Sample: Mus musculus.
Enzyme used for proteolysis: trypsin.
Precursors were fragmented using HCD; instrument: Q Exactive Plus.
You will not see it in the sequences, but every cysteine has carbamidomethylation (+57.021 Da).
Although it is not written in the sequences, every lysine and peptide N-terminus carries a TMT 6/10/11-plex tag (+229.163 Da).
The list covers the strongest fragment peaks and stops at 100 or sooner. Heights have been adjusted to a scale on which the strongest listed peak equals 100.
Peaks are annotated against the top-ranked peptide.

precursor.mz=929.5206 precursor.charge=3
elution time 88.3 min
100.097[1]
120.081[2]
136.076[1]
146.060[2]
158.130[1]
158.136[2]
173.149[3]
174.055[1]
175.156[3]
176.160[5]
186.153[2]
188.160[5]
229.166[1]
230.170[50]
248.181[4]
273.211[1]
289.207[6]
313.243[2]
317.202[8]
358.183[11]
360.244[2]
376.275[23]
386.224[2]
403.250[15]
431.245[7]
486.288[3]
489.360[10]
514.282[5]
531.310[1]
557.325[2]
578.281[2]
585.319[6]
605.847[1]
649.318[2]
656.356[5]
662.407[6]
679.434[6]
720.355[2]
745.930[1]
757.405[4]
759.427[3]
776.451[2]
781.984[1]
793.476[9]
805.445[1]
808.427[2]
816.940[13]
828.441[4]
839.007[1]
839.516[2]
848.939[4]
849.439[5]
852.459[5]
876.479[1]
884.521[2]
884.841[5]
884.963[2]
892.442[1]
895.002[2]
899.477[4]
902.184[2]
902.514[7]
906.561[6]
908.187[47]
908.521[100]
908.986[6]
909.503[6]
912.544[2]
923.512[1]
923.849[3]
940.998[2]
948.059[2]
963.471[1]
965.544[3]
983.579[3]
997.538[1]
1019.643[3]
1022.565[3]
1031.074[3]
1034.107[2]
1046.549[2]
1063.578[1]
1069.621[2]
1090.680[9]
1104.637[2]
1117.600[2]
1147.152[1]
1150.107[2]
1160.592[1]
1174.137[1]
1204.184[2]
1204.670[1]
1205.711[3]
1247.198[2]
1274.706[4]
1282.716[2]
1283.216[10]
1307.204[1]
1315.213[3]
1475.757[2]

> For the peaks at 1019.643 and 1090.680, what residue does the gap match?
Difference 71.037, in line with alanine (A) (residue mass 71.037).

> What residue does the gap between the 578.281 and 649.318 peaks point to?
That is a gap of 71.037, so it matches alanine (A) (residue mass 71.037).

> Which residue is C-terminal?
The residue is lysine (K).

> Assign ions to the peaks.
376.275: y1 +K; 489.360: y2 +L; 679.434: y3 +W[+3.9949]; 793.476: y4 +N; 906.561: y5 +L; 1019.643: y6 +L; 1090.680: y7 +A; 1205.711: y8 +D; 781.984: y9++ +K; 839.007: y10++ +N; 912.544: y11++ +F; 948.059: y12++ +A; 983.579: y13++ +A; 1034.107: y14++ +T; 1069.621: y15++ +A; 317.202: b1 +S; 431.245: b2 +N; 578.281: b3 +M[+15.9949]; 649.318: b4 +A; 720.355: b5 +A; 892.442: b7 +TA; 963.471: b8 +A; 848.939: b12++; 940.998: b14++ +AL; 997.538: b15++ +L; 662.407: y3-NH3; 776.451: y4-NH3; 514.282: b3-CH4SO; 585.319: b4-CH4SO; 656.356: b5-CH4SO; 757.405: b6-CH4SO; 828.441: b7-CH4SO; 899.477: b8-CH4SO; 1046.549: b9-CH4SO; 1160.592: b10-CH4SO; 289.207: a1; 403.250: a2; 908.187: prec-CH4SO+++; 923.512: prec-H2O+++; 923.849: prec-NH3+++; 120.081: immonium F; 230.170: tag ion; 839.516: y10++ M+1; 849.439: b12++ M+1; 908.521: prec-CH4SO+++ M+1

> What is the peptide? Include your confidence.
* SNM[+15.9949]AATAAFNKDALLNW[+3.9949]LK: fairly confident